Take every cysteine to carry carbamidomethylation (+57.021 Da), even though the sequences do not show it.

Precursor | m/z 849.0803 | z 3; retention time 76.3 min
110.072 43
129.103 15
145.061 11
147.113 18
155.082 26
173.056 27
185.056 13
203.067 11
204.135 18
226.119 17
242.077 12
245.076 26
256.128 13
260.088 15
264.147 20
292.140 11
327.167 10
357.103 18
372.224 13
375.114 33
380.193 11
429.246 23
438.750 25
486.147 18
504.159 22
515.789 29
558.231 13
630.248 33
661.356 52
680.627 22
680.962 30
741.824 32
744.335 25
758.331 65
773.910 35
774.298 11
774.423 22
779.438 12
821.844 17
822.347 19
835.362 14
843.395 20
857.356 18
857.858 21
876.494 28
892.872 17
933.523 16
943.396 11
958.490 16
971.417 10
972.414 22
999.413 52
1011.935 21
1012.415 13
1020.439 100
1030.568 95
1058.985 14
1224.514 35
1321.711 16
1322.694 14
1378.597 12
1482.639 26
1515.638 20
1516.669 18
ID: GDRGEN[Deamidated]GSPGAPGAPGHPGPPGPVGPAGK
Confidence: 0.99
Modified residues: deamidation on N6
Precursor error: +3.3 ppm
Intensity explained: 57%
Cleavages seen: 14 of 28
From protein: Collagen alpha-1(III) chain (COL3A1, P02461)
Protein positions: 1032-1060
Species: Homo sapiens
Neutral mass: 2544.219 Da
Order taken from the database: G1-D2, R3-N6, G7-S8, P9-A11, P12-A14, P15-G16, P21-V24, P26-A27
Fragment annotation: [(147.113, "y1"), (204.135, "y2"), (372.224, "y4"), (429.246, "y5"), (779.438, "y9"), (876.494, "y10"), (438.750, "y10++"), (933.523, "y11"), (1030.568, "y12"), (515.789, "y12++"), (1321.711, "y15"), (661.356, "y15++"), (773.910, "y18++"), (958.490, "y23++"), (173.056, "b2"), (630.248, "b6"), (774.298, "b8"), (999.413, "b11"), (1224.514, "b14"), (1378.597, "b16"), (1515.638, "b17"), (758.331, "b17++"), (835.362, "b19++"), (1058.985, "b24++"), (129.103, "y1-H2O"), (145.061, "a2"), (971.417, "a11"), (843.395, "precursor-NH3+++"), (155.082, "int(PG)"), (226.119, "int(PGA)"), (245.076, "int(EN[Deamidated])"), (292.140, "int(PGH)"), (380.193, "int(PGAPG)"), (110.072, "Imm-H")]
Probable co-eluting peptide: DGSDEPGTAACPNGSFHCTNTGYK, 3+, precursor 848.35. Ions: b3 260.088, b4 375.114, b5 504.159, y13 1482.639

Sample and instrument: Sample: Homo sapiens. Experimental condition: material: cell line; strain: TOV112D. The proteins had been digested by trypsin. Fragmented by HCD.